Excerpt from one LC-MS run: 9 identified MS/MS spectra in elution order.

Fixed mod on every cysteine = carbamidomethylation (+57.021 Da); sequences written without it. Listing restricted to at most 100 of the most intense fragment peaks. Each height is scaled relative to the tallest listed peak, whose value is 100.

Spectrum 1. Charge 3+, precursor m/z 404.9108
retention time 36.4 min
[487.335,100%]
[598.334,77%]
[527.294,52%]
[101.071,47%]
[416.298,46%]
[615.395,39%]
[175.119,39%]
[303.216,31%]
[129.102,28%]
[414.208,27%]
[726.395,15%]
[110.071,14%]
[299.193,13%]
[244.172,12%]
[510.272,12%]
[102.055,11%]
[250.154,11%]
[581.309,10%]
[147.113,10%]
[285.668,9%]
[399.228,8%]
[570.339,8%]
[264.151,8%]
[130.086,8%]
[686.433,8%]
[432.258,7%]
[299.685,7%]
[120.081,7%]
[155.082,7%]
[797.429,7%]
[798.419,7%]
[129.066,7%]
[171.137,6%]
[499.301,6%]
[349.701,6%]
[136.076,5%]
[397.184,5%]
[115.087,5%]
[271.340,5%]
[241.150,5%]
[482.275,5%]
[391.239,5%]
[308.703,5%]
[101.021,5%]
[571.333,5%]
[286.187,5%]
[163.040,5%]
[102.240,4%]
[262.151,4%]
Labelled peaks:
  175.119 y1
  303.216 y2
  416.298 y3
  487.335 y4
  244.172 y4 2+
  615.395 y5
  686.433 y6
  414.208 b3
  527.294 b4
  264.151 b4 2+
  598.334 b5
  726.395 b6
  797.429 b7
  286.187 y2-NH3
  299.685 y5-NH3 2+
  397.184 b3-NH3
  510.272 b4-NH3
  581.309 b5-NH3
  101.071 a1
  499.301 a4
  570.339 a5
  102.055 immonium E
Possible sequences:
1. QRELAQAIKR [99%]
Precursor error: +0.6 ppm | Backbone bonds with an ion: 7 of 9 | Source protein: Small ribosomal subunit protein bS18 (rpsR, Q1MJ11) | Species: Rhizobium johnstonii

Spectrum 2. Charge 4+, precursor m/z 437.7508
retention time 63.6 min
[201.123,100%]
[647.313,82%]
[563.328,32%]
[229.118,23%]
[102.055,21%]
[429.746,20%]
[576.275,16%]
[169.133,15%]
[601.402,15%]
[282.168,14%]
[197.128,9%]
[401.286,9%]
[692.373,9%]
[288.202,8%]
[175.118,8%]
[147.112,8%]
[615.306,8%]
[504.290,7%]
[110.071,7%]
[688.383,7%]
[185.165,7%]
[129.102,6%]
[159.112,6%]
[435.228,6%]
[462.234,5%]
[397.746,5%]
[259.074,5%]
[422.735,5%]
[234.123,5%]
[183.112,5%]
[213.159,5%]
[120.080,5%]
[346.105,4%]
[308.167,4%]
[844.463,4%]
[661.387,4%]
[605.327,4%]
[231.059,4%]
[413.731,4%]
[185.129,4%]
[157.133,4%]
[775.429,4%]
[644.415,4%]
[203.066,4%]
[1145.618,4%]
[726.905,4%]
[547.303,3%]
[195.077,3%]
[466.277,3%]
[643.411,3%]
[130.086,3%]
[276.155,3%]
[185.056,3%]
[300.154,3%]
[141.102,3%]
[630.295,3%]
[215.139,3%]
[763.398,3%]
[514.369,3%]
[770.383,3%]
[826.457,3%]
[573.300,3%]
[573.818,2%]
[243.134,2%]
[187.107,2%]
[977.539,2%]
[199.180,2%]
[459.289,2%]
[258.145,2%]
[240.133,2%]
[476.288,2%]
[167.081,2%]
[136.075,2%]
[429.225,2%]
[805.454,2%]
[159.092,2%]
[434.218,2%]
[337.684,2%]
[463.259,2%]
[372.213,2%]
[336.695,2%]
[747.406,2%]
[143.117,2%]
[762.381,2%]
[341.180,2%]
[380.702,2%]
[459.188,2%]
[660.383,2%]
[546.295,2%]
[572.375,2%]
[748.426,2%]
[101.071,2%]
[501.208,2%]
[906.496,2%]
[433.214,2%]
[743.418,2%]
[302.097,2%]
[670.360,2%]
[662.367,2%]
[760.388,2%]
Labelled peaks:
  147.112 y1
  466.277 y3
  563.328 y4
  282.168 y4 2+
  692.373 y5
  805.454 y6
  906.496 y7
  977.539 y8
  1145.618 y10
  670.360 y12 2+
  726.905 y13 2+
  197.128 b2
  129.102 y1-H2O
  130.086 y1-NH3
  337.684 y5-H2O 2+
  169.133 a2
  102.055 immonium E
  110.071 immonium H
  136.075 immonium Y
Possible sequences:
1. VPVLGHPAATLEPYRK [99%]
Precursor error: -2.3 ppm | Backbone bonds with an ion: 11 of 15
Probably co-isolated: DLANWEK, charge 2, m/z 438.22; its peaks: b2 229.118, y2 276.155, b3 300.154, y3 462.234, y4 576.275, y5 647.313

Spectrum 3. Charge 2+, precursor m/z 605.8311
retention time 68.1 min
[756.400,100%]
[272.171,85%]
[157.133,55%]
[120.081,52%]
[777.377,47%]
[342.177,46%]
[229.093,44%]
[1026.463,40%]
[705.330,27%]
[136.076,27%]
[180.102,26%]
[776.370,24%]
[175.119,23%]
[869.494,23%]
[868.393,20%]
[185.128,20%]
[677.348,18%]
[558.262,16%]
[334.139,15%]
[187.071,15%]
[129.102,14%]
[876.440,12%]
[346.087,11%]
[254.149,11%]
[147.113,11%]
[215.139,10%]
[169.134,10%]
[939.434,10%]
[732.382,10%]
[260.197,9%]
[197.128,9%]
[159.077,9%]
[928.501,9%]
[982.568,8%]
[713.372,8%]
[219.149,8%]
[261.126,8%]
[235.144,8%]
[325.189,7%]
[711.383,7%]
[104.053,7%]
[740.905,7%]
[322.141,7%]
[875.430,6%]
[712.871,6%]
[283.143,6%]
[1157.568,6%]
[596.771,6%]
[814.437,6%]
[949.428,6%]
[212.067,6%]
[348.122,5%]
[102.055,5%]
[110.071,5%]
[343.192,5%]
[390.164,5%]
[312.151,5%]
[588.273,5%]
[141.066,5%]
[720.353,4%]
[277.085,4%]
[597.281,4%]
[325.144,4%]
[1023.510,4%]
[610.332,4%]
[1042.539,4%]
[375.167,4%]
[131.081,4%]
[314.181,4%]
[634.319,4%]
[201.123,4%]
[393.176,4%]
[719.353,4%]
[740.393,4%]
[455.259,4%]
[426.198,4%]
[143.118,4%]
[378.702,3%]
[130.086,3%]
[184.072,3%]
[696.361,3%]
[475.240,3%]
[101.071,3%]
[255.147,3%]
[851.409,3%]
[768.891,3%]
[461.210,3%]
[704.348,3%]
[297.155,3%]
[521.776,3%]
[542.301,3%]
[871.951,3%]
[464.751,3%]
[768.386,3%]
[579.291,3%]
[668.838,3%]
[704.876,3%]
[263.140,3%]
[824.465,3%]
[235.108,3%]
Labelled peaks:
  175.119 y1
  756.400 y7
  378.702 y7 2+
  982.568 y9
  229.093 b2
  342.177 b3
  455.259 b4
  212.067 b2-NH3
  314.181 a3
  102.055 immonium E
Possible sequences:
1. NNLLPVNAAER [90%]
Precursor error: +0.9 ppm | Backbone bonds with an ion: 4 of 10
Probably co-isolated: IM[Oxidation]EAPVDNPVKENWR, charge 3, m/z 605.30; its peaks: b2 261.126, y3 475.240, b5 558.262, y5 732.382, y7 928.501, y8 1042.539, y9 1157.568

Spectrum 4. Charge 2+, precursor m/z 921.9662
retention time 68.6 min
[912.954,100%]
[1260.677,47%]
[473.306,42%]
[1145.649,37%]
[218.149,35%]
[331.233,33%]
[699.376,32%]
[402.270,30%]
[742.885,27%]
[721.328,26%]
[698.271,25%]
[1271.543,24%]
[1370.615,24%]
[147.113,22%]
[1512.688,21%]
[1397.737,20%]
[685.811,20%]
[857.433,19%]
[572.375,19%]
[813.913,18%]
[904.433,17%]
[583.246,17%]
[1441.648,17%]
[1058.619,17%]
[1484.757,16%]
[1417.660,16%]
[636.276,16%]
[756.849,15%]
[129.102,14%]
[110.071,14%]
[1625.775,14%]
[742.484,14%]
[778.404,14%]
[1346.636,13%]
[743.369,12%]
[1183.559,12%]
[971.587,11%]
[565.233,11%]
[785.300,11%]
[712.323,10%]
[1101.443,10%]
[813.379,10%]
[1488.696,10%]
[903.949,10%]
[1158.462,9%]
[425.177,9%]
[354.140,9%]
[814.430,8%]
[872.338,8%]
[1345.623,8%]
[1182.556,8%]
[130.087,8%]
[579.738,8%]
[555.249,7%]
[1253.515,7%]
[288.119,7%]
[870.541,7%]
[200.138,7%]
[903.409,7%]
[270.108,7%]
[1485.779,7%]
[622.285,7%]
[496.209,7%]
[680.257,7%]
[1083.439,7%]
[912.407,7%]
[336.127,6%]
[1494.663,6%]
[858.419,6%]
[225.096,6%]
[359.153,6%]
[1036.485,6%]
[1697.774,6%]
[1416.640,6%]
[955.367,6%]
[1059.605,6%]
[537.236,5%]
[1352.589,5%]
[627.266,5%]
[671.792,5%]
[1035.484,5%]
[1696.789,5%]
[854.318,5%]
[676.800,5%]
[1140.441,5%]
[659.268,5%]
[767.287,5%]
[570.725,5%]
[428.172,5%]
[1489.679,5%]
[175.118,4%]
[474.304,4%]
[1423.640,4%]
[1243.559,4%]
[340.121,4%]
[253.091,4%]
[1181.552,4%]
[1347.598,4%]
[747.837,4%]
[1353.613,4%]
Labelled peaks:
  147.113 y1
  218.149 y2
  331.233 y3
  402.270 y4
  473.306 y5
  572.375 y6
  742.484 y8
  870.541 y9
  971.587 y10
  1058.619 y11
  1145.649 y12
  1260.677 y13
  1397.737 y14
  699.376 y14 2+
  1484.757 y15
  742.885 y15 2+
  778.404 y16 2+
  857.433 y18 2+
  288.119 b3
  359.153 b4
  583.246 b6
  698.271 b7
  785.300 b8
  872.338 b9
  1101.443 b11
  1158.462 b12
  579.738 b12 2+
  1271.543 b13
  636.276 b13 2+
  1370.615 b14
  685.811 b14 2+
  1441.648 b15
  721.328 b15 2+
  1512.688 b16
  756.849 b16 2+
  1625.775 b17
  129.102 y1-H2O
  130.087 y1-NH3
  200.138 y2-H2O
  270.108 b3-H2O
  428.172 b5-H2O
  565.233 b6-H2O
  680.257 b7-H2O
  767.287 b8-H2O
  854.318 b9-H2O
  955.367 b10-H2O
  1083.439 b11-H2O
  1140.441 b12-H2O
  570.725 b12-H2O 2+
  627.266 b13-H2O 2+
  676.800 b14-H2O 2+
  1423.640 b15-H2O
  712.323 b15-H2O 2+
  747.837 b16-H2O 2+
  555.249 a6
  1243.559 a13
  912.954 p-H2O 2+
  225.096 internal SH
  253.091 internal HD
  110.071 immonium H
Possible sequences:
1. ESAASHDSSTQGLVAALAK [99%]
Precursor error: +3.2 ppm | Backbone bonds with an ion: 17 of 18

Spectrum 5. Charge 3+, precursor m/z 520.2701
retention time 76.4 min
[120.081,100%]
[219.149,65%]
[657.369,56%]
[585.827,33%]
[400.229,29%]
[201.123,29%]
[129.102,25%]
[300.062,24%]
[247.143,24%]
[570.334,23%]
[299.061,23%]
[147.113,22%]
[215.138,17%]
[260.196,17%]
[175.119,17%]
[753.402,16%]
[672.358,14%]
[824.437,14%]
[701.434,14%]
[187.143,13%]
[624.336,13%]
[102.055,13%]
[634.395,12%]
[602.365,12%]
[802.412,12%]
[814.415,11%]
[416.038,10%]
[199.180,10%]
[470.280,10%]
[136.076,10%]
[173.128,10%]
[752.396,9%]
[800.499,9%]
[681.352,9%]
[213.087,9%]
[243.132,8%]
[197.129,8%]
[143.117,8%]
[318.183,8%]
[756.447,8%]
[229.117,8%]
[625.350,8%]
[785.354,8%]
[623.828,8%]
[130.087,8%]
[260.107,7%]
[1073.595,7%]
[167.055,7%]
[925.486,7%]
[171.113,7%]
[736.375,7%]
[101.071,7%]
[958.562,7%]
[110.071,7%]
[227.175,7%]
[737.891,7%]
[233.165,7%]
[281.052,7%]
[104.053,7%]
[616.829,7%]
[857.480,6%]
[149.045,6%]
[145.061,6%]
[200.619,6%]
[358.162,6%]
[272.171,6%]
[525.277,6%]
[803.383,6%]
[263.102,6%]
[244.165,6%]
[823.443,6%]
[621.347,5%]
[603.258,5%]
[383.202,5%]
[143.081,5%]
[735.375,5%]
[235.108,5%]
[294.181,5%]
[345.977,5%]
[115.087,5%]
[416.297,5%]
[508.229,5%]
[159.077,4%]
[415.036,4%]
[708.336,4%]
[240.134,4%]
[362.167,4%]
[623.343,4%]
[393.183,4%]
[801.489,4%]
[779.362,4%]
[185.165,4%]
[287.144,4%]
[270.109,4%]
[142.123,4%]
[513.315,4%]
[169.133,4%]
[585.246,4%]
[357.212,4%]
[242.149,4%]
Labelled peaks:
  175.119 y1
  400.229 y3
  200.619 y3 2+
  513.315 y4
  570.334 y5
  657.369 y6
  756.447 y7
  857.480 y8
  145.061 b2
  603.258 b7
  803.383 b9
  383.202 y3-NH3
  585.246 b7-H2O
  785.354 b9-H2O
  101.071 immonium Q
Possible sequences:
1. GSGCIGAVTVSGLPQR [99%]
Precursor error: -3.1 ppm | Backbone bonds with an ion: 9 of 15
Probably co-isolated: FVAAPDGTVVADLKR, charge 3, m/z 520.29; its peaks: b2 247.143, b3 318.183, y3 416.297, y5 602.365, y6 701.434, y7 800.499, y10 1073.595

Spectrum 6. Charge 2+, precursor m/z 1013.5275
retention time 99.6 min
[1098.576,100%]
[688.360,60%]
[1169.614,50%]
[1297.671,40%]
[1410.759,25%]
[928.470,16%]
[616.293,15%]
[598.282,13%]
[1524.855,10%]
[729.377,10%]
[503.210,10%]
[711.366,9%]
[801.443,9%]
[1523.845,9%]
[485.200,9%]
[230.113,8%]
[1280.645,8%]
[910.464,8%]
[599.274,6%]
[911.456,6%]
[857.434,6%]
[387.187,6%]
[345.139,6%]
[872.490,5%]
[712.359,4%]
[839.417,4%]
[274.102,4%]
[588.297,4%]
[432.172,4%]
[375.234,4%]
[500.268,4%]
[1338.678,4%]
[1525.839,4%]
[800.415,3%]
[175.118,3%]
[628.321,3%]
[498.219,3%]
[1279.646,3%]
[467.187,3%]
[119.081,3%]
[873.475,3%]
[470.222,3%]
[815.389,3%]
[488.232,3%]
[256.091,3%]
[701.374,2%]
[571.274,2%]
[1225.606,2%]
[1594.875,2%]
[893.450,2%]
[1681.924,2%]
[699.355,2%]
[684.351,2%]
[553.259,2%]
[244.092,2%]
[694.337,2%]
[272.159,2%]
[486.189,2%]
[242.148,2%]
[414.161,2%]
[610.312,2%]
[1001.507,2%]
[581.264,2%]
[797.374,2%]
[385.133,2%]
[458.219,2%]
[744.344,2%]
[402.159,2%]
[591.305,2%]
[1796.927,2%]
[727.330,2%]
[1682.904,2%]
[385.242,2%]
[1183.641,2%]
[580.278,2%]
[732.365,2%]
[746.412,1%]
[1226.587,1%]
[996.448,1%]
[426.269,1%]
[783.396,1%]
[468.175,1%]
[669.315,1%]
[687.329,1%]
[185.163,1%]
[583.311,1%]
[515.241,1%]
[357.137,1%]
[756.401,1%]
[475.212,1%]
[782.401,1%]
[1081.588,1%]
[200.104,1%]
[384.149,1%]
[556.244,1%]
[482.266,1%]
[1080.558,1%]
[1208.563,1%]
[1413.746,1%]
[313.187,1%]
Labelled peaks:
  175.118 y1
  375.234 y3
  591.305 y5
  688.360 y6
  801.443 y7
  872.490 y8
  1098.576 y10
  1169.614 y11
  1297.671 y12
  1410.759 y13
  1523.845 y14
  1594.875 y15
  1681.924 y16
  1796.927 y17
  230.113 b2
  345.139 b3
  432.172 b4
  503.210 b5
  616.293 b6
  729.377 b7
  857.434 b8
  928.470 b9
  1225.606 b12
  1338.678 b13
  1080.558 y10-H2O
  1280.645 y12-NH3
  414.161 b4-H2O
  485.200 b5-H2O
  598.282 b6-H2O
  711.366 b7-H2O
  839.417 b8-H2O
  910.464 b9-H2O
  475.212 a5
  588.297 a6
  200.104 internal QA
  242.148 internal LQ
  244.092 internal QD
  256.091 internal DSA-H2O
  272.159 internal SAL
  274.102 internal DSA
  313.187 internal LQA
  385.242 internal SALL
  387.187 internal DSAL
  402.159 internal QDSA
  426.269 internal ALLQ
  1524.855 y14 isotope
Possible sequences:
1. TQDSALLQAPEAIPSESLR [99%]
Precursor error: +1.3 ppm | Backbone bonds with an ion: 14 of 18

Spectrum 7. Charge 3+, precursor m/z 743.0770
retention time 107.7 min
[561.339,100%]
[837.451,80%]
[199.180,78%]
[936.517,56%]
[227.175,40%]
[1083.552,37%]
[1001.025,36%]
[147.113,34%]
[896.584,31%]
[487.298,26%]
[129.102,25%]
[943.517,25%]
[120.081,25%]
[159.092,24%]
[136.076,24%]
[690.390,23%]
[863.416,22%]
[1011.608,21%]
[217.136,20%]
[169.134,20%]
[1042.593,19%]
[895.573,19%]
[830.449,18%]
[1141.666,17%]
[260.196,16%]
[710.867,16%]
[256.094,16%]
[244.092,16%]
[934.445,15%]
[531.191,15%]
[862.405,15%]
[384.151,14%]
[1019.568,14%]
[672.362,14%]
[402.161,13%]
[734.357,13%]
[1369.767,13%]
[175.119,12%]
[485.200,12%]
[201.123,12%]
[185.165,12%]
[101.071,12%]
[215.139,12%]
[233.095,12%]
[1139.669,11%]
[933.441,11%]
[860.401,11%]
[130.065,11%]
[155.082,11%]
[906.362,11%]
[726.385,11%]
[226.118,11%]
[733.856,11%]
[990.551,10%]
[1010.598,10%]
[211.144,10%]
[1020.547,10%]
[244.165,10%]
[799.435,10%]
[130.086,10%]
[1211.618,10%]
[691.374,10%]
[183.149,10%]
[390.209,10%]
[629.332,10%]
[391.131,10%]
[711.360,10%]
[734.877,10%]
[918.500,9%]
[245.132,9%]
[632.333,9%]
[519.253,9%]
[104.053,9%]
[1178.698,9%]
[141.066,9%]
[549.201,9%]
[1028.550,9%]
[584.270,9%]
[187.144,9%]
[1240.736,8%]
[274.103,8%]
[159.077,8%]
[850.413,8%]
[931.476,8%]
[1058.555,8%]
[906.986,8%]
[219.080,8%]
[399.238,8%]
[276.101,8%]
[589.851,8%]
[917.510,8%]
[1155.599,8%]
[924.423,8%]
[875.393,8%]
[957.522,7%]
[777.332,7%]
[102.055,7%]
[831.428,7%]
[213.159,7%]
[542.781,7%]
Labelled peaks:
  175.119 y1
  487.298 y4
  830.449 y7
  943.517 y8
  1042.593 y9
  1141.666 y10
  1240.736 y11
  1369.767 y12
  799.435 y14 2+
  906.986 y16 2+
  957.522 y17 2+
  1001.025 y18 2+
  227.175 b2
  199.180 a2
  101.071 immonium Q
  102.055 immonium E
Possible sequences:
1. ILSTSQEVEVVVLEVDPSKR [99%]
Precursor error: -0.7 ppm | Backbone bonds with an ion: 12 of 19
Probably co-isolated: GTDGAM[Oxidation]VFEPGFLK, charge 2, m/z 742.86; its peaks: y1 147.113, b2 159.077, y2 260.196, b3 274.103, b5 402.161, b6 549.201, y5 561.339, y7 837.451, y8 936.517, y9 1083.552, y11 1211.618

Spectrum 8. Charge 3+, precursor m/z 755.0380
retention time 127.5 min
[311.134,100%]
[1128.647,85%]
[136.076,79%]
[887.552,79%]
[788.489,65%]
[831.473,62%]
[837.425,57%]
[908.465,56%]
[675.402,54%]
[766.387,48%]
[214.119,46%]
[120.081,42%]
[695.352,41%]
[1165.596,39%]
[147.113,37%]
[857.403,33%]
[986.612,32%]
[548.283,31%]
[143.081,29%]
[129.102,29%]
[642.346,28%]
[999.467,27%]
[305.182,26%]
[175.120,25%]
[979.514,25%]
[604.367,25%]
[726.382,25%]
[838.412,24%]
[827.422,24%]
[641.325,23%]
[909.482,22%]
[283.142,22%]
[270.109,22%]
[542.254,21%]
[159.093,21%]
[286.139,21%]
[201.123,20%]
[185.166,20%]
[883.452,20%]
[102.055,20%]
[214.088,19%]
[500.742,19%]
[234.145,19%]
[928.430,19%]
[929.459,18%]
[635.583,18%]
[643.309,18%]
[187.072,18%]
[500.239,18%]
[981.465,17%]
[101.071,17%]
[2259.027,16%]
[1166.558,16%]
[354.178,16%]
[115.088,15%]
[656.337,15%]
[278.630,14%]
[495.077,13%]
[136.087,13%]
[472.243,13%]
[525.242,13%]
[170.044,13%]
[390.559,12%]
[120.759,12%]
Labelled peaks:
  147.113 y1
  234.145 y2
  548.283 y5
  695.352 y6
  766.387 y7
  837.425 y8
  908.465 y9
  143.081 b2
  214.119 b3
  857.403 b10
  928.430 b11
  999.467 b12
  129.102 y1-H2O
  354.178 b5-H2O
  981.465 b12-H2O
  115.088 a2
  286.139 internal AVD
  120.081 immonium F
  159.093 immonium W
Possible sequences:
1. AAAASLDDAAAAVDAAAAAFGAWSK [98%]
Precursor error: +0.2 ppm | Backbone bonds with an ion: 12 of 24

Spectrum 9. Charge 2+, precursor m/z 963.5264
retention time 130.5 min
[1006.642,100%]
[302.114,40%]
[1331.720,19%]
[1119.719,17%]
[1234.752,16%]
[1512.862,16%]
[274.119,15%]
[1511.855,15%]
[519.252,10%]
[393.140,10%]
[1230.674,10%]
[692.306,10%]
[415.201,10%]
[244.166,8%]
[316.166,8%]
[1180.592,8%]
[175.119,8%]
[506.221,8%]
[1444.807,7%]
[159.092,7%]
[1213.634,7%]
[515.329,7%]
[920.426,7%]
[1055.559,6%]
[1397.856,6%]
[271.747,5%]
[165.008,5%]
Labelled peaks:
  175.119 y1
  515.329 y5
  1006.642 y10
  1119.719 y11
  1234.752 y12
  1511.855 y14
  302.114 b2
  415.201 b3
  692.306 b5
  920.426 b7
  274.119 a2
  393.140 internal NYD
  506.221 internal INYD
  159.092 immonium W
  1512.862 y14 isotope
Possible sequences:
1. DWINYDLPPALIGIGLR [90%]
Precursor error: -1.5 ppm | Backbone bonds with an ion: 7 of 16

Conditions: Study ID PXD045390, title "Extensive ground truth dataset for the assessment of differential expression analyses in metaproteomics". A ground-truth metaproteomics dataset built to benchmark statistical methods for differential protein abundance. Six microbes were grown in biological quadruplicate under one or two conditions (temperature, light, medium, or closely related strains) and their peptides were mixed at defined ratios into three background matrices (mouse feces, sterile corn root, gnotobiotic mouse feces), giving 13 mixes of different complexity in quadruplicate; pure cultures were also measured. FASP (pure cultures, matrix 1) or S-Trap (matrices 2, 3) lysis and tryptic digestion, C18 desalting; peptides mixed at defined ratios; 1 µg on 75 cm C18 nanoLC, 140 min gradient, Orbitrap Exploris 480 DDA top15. Digested with trypsin. Acquisition: HCD on Orbitrap Exploris 480.